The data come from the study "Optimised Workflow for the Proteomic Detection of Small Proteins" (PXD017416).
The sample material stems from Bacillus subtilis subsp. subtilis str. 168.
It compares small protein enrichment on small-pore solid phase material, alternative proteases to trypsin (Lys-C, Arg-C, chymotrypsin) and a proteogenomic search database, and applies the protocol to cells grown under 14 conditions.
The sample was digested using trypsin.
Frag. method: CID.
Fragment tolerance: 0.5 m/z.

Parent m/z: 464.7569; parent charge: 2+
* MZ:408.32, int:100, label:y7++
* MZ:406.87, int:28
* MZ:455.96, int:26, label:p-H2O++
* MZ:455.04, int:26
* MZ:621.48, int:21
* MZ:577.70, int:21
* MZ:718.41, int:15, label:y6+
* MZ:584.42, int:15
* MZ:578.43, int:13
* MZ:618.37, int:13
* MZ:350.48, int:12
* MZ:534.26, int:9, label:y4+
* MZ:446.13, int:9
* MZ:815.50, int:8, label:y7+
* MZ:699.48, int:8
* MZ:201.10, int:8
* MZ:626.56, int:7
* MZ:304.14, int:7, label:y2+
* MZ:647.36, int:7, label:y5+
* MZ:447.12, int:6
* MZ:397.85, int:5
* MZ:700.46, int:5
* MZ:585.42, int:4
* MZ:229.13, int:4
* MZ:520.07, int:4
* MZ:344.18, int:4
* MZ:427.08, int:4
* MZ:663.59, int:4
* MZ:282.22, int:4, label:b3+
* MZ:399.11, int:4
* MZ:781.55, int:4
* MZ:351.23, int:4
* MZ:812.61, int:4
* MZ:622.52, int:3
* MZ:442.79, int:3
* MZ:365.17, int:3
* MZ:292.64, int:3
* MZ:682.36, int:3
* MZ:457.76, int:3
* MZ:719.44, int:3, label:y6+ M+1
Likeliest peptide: IPALTEER
Probability correct: 0.99
Elemental formula: C40H69N11O14
Mass error: -3.5 ppm
Share of listed intensity explained: 41%
Cleavages seen: 5 of 7
Order not shown by the fragments: T5-E6, E7-R8